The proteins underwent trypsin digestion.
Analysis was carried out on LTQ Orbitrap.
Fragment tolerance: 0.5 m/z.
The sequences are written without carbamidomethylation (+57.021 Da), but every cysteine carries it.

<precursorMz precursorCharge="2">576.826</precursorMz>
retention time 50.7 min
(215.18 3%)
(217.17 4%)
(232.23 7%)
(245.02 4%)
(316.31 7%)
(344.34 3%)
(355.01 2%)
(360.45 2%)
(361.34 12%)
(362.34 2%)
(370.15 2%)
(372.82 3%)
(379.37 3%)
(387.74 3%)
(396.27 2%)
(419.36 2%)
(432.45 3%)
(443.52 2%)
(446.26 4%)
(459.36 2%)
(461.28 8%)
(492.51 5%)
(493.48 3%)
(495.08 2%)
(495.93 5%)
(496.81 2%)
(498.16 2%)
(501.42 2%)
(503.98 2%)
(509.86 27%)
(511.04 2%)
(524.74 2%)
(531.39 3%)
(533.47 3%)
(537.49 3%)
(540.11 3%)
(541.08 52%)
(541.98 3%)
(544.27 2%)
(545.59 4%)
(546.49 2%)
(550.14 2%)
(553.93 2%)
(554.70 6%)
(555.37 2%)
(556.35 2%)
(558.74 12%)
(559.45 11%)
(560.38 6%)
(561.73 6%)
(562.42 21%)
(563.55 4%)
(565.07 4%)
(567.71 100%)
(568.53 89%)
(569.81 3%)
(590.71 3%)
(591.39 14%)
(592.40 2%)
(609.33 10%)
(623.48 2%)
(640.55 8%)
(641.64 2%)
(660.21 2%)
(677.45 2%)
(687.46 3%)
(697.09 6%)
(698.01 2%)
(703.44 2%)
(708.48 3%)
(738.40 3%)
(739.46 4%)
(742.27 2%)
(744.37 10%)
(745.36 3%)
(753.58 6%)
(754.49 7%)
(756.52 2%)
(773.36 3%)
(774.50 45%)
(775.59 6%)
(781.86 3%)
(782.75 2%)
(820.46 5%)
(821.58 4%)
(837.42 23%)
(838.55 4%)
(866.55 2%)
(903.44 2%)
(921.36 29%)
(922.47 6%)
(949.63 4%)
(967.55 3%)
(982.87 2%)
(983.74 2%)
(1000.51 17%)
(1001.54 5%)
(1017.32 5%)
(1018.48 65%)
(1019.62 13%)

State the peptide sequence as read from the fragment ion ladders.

Converting the precursor at m/z 576.826 (2+) to neutral mass gives 1151.637 Da.

With water plus a proton (19.018) as the starting point, the y ladder from the C-terminus reads:
y2 316.31: +297.29 = a gap, perhaps C(+57.02) + H
y4 562.42: +246.11 = a gap, perhaps D + M, or F + V, or M(+15.99) + V
y6 774.50: +212.08 = a gap, perhaps D + P, or L/I + V
y7 921.36: +146.86 = F
y8 1018.48: +97.12 = P
Gap between the last y ion and the whole peptide (MH+): 134.16 = residues left unassigned

The b series goes from the N-terminus, and its starting value is a proton (1.007):
b2 232.23: +231.22 = a gap, perhaps A + C(+57.02)
b3 379.37: +147.14 = F
b5 591.39: +212.02 = a gap, perhaps D + P, or L/I + V
b6 738.40: +147.01 = F
b7 837.42: +99.02 = V
b8 1000.51: +163.09 = Y
From the last b ion to the whole peptide (MH+ - H2O): 134.12 = residues left unassigned

Reading, N- to C-terminus: <134.16>PF<212.02>FVY<134.12> (unresolved stretches are given as masses).

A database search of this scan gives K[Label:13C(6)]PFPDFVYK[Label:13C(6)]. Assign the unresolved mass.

134.16 Da is K[Label:13C(6)], whose residues add up to 134.115.
212.02 Da is PD, whose residues add up to 212.080.
134.12 Da is K[Label:13C(6)], whose residues add up to 134.115.
The whole peptide comes to 1151.642 Da, against 1151.637 measured.

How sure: near certain, 99%
Ion assignments: 567.71 -> precursor-H2O^2, 1018.48 -> y8, 774.50 -> y6, 921.36 -> y7, 509.86 -> y8^2, 837.42 -> b7, 562.42 -> y4, 1000.51 -> b8, 591.39 -> b5, 1019.62 -> y8 M+1, 361.34 -> b3-H2O, 316.31 -> y2, 232.23 -> b2, 922.47 -> y7 M+1, 775.59 -> y6 M+1, 820.46 -> b7-NH3, 563.55 -> y4 M+1, 821.58 -> b7-NH3 M+1, 838.55 -> b7 M+1, 379.37 -> b3, 738.40 -> b6, 215.18 -> b2-NH3, 592.40 -> b5 M+1